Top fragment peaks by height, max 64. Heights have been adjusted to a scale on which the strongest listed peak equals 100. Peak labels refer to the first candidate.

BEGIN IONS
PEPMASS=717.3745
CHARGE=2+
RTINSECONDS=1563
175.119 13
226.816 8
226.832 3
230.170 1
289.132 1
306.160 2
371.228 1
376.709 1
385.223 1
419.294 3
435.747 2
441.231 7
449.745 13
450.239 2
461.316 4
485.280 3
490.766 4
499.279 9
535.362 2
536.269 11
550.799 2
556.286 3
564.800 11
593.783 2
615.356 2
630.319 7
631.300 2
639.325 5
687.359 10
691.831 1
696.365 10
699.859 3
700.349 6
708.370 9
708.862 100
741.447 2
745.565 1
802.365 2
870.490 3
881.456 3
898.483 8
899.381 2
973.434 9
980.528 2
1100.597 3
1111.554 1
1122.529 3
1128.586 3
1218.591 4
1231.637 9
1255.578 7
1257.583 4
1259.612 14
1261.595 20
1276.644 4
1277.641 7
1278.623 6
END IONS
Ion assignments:
* 175.119 = y1
* 306.160 = y2
* 536.269 = y4
* 802.365 = y6
* 973.434 = y8
* 461.316 = b1
* 385.223 = b4^2+
* 898.483 = b5
* 449.745 = b5^2+
* 499.279 = b6^2+
* 1128.586 = b7
* 564.800 = b7^2+
* 630.319 = b8^2+
* 289.132 = y2-17
* 899.381 = y7-17
* 615.356 = b3-17
* 376.709 = b4-17^2+
* 881.456 = b5-17
* 441.231 = b5-17^2+
* 980.528 = b6-17
* 490.766 = b6-17^2+
* 1111.554 = b7-17
* 556.286 = b7-17^2+
* 870.490 = a5
* 1100.597 = a7
* 708.370 = precursor-18^2+
* 708.862 = precursor-17^2+
Proposed peptide: (tmtpro)-RGNHEVMMR
Conf.: 99%
Lower-ranked matches: none
Mods: a TMTpro tag on the N-terminus
Formula: C52[13C]7H101N19[15N]2O16S2
Intensity explained: 62%
Observed mass: 1432.734 Da
Order not shown by the fragments: G2-N3

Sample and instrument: Digested with trypsin. Acquisition was done on Orbitrap Fusion Lumos.